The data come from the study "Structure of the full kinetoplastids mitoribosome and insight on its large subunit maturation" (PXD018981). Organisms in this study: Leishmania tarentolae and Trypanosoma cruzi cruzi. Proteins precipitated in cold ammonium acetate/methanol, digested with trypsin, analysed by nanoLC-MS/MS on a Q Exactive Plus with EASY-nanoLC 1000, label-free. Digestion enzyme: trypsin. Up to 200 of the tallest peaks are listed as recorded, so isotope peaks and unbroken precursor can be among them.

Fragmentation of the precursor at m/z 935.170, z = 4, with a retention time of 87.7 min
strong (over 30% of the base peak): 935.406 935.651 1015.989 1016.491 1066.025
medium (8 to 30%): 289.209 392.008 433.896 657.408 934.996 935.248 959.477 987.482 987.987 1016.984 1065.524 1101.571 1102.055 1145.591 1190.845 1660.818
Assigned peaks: y7 = 657.408 | y13 = 1145.591 | y21^2 = 987.482 | y22^2 = 1015.989 | y23^2 = 1065.524 | y21^2 isotope = 987.987 | y22^2 isotope = 1016.491 | y22^2 2nd isotope = 1016.984 | y23^2 isotope = 1066.025
Matches:
1. NVEDYDGNNSNNNSAVGGGDIENDKTSGAGDGAIVAAR (low, 60%)